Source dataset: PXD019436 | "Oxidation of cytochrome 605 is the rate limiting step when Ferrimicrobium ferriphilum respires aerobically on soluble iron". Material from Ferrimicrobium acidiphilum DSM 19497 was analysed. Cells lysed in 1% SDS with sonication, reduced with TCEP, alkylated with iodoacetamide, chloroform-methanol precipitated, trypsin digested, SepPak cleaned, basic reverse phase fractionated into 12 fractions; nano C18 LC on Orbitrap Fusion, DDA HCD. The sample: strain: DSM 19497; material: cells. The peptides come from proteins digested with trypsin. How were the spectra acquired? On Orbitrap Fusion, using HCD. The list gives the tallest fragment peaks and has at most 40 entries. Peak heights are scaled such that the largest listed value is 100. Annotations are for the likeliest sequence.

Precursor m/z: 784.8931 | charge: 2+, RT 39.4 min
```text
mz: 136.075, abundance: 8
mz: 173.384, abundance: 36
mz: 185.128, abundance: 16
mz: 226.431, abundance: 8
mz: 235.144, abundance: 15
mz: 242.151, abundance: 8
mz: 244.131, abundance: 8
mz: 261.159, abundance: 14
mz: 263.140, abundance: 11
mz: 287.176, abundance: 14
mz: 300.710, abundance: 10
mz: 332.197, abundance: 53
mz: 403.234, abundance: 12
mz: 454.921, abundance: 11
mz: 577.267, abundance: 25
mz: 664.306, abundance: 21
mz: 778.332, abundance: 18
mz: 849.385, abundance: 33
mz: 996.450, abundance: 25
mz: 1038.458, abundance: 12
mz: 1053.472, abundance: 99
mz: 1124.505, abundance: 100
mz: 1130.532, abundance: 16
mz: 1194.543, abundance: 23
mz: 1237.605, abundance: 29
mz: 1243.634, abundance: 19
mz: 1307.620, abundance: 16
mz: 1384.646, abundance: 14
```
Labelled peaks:
185.128,b_2
242.151,int. LAG
261.159,int. FL
332.197,b_3
403.234,int. AFLA
577.267,y_5
664.306,y_6
778.332,y_7
849.385,y_8
996.450,y_9
1053.472,y_10
1124.505,y_11
1237.605,y_12
1384.646,y_13
Assignment: LAFLAGFANSPDSMK
Probability correct: 0.99
Mods: none
Molecular formula: C71H109N17O21S
Theoretical neutral mass: 1567.7705 Da
Matched intensity: 69%
Bond coverage: 9 of 14
Protein match: Catabolite control protein A (ccpA1, A0A0D8FRZ4)
Protein's organism: Ferrimicrobium acidiphilum
Observed mass: 1567.772 Da
Stretches of unproven order: L1-A2, P11-K15